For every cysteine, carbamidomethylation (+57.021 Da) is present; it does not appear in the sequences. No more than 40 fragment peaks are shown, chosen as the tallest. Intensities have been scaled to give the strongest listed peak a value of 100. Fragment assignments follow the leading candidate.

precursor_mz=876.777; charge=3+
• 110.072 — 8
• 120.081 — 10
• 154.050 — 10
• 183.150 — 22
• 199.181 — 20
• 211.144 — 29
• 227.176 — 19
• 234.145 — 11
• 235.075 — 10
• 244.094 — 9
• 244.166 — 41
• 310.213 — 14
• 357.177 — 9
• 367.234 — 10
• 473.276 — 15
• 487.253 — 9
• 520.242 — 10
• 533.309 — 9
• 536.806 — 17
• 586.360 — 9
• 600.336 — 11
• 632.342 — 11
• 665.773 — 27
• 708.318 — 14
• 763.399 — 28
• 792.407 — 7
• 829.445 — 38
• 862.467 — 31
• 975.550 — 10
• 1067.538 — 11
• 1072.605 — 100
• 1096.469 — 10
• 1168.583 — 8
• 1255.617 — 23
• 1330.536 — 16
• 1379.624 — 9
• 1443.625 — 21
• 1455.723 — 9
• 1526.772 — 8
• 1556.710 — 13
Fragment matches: 244.166 = y2+ | 487.253 = y4+ | 600.336 = y5+ | 763.399 = y6+ | 862.467 = y7+ | 975.550 = y8+ | 1072.605 = y9+ | 536.806 = y9++ | 235.075 = b2+ | 1330.536 = b11+ | 665.773 = b11++ | 1443.625 = b12+ | 1556.710 = b13+ | 1379.624 = b12-CH4SO+ | 183.150 = internal PL-CO | 199.181 = internal LI-CO | 211.144 = internal PL | 227.176 = internal LI | 244.094 = internal EN | 310.213 = internal PLV | 357.177 = internal LNE | 473.276 = internal PLVY | 520.242 = internal YIQD | 586.360 = internal PLVYI | 110.072 = Imm-H | 120.081 = Imm-F
Interpretation: SM[+15.9949]DENFHPLNELIPLVYIQDPK [90%]
Modified residues: oxidation on M2; Molecular formula: C119H182N28O37S; Bonds covered: 10 of 21; Species: Homo sapiens

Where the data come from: The specimen is from Homo sapiens. Fragmentation was done with HCD.